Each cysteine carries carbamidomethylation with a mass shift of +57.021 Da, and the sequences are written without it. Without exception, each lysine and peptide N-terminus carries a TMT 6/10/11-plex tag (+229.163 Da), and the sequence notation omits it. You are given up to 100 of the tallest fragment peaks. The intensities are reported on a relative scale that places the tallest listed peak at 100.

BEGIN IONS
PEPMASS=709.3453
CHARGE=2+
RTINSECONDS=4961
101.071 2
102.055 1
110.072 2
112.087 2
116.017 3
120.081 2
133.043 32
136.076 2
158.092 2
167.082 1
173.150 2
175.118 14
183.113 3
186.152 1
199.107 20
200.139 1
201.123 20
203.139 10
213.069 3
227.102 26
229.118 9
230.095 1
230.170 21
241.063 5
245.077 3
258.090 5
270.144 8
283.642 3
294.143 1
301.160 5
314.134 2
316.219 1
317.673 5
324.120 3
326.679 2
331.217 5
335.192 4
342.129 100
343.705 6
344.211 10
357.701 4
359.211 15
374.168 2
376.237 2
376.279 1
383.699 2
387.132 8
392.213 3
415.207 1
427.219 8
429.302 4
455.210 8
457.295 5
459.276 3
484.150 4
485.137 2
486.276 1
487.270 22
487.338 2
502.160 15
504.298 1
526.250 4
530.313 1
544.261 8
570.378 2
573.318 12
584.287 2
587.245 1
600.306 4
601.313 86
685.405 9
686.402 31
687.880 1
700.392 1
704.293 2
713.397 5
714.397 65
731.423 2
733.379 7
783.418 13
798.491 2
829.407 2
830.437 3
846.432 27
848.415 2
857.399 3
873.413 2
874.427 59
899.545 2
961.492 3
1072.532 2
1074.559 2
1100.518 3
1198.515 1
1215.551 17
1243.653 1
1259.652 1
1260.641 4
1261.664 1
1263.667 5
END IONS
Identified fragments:
- y2 +LA, 203.14
- y5 +PED, 544.26
- y6 +C, 704.29
- b1 +E, 359.21
- b2 +Q, 487.27
- b3 +N, 601.31
- b4 +I, 714.40
- b5 +C, 874.43
- b7 +PE, 1100.52
- b8 +D, 1215.55
- y5-H2O, 526.25
- b3-NH3, 584.29
- b5-NH3, 857.40
- b8-NH3, 1198.52
- a1, 331.22
- a2, 459.28
- a3, 573.32
- a4, 686.40
- a5, 846.43
- a7, 1072.53
- int PED-H2O, 324.12
- int PED, 342.13
- int CPE, 387.13
- int PEDL, 455.21
- int CPED, 502.16
- imm. Q, 101.07
- imm. E, 102.06
- imm. C(cam), 133.04
- cleaved tag, 230.17
Candidate peptides: {"EQNICPEDLA": "high"}
Elemental formula: C56[13C]4H97N14[15N]O22S
Theoretical neutral mass: 1416.6758 Da
Mass error: +0.2 ppm
Matched intensity: 66%
Backbone bonds with an ion: 7 of 9
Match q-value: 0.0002
Measured neutral mass: 1416.676 Da

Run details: Species sampled: Equus caballus. The peptides result from digestion with trypsin. MS used: Q Exactive Plus.